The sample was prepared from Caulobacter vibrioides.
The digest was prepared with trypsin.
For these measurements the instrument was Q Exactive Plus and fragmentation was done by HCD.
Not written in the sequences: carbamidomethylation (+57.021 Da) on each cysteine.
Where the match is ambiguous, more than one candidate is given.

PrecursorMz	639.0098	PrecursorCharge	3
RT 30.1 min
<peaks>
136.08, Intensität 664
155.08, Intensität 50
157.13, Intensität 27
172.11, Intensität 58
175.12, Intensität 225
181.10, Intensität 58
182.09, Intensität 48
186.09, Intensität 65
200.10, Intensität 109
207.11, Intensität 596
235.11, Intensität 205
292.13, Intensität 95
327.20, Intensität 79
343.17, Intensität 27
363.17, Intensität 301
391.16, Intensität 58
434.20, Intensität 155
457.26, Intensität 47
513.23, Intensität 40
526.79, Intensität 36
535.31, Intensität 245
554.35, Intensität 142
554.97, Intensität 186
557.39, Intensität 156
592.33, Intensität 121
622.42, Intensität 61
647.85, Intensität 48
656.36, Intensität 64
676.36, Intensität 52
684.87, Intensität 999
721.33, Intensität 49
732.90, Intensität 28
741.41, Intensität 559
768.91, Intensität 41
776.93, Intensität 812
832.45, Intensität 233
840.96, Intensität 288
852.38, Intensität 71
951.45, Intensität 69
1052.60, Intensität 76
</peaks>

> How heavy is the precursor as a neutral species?
Take the m/z, subtract 1.00728, multiply what remains by 3, and you get 1914.008 Da.

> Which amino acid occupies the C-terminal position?
Arginine [R].

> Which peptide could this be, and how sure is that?
#1 AYQAIGQNPQATDLIRR [99%]

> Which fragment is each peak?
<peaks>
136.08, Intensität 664 Y immonium
155.08, Intensität 50 n/a
157.13, Intensität 27 n/a
172.11, Intensität 58 int(QA-CO)
175.12, Intensität 225 y1
181.10, Intensität 58 n/a
182.09, Intensität 48 n/a
186.09, Intensität 65 int(GQ)
200.10, Intensität 109 int(QA)
207.11, Intensität 596 a2
235.11, Intensität 205 b2
292.13, Intensität 95 int(YQ)
327.20, Intensität 79 n/a
343.17, Intensität 27 n/a
363.17, Intensität 301 b3
391.16, Intensität 58 n/a
434.20, Intensität 155 b4
457.26, Intensität 47 n/a
513.23, Intensität 40 int(PQATD)
526.79, Intensität 36 y9-NH3++
535.31, Intensität 245 y9++
554.35, Intensität 142 n/a
554.97, Intensität 186 n/a
557.39, Intensität 156 y4
592.33, Intensität 121 y10++
622.42, Intensität 61 n/a
647.85, Intensität 48 y11-NH3++
656.36, Intensität 64 y11++
676.36, Intensität 52 n/a
684.87, Intensität 999 y12++
721.33, Intensität 49 n/a
732.90, Intensität 28 y13-NH3++
741.41, Intensität 559 y13++
768.91, Intensität 41 n/a
776.93, Intensität 812 y14++
832.45, Intensität 233 y15-NH3++
840.96, Intensität 288 y15++
852.38, Intensität 71 n/a
951.45, Intensität 69 n/a
1052.60, Intensität 76 n/a
</peaks>

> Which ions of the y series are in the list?
y1, y4, y9, y10, y11, y12, y13, y14 and y15.